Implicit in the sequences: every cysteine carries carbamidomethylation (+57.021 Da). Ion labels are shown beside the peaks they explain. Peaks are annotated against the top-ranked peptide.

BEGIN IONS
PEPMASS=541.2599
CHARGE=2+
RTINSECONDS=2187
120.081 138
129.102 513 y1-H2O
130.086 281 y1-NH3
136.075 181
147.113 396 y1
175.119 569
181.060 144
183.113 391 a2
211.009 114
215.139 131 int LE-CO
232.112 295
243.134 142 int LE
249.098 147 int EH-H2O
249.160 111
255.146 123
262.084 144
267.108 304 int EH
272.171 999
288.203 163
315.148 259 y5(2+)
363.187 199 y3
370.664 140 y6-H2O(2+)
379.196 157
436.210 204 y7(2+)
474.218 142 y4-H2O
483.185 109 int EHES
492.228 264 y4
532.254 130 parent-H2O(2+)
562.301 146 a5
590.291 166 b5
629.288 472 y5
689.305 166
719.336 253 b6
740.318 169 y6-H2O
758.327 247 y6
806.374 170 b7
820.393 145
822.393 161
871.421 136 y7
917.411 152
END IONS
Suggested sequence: (pyro)-QVLEHESEK (confidence 0.99)
Bonds covered: 7 of 8 | From protein: Ubiquitin carboxyl-terminal hydrolase 27 (USP27X, A6NNY8) | Location: 421-429 | Protein's organism: Homo sapiens | Order taken from the database: Q1-V2

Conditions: This one is from Homo sapiens. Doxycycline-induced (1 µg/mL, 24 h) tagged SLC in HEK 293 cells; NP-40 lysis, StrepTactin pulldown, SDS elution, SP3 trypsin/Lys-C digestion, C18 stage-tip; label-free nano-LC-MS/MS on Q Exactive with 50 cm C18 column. Experimental condition: strain: HEK 293 Jump In T-REx; material: cells; genotype: overexpression of strep-HA-tagged SLC15A3; treatment: doxycycline induction; dose: 1 µg/mL doxycycline; time: 24 h induction; medium: high-glucose DMEM with 10% FBS; extract: StrepTactin affinity purification. Digestion was done with trypsin. Peptides were fragmented with HCD and the spectra were recorded on Q Exactive.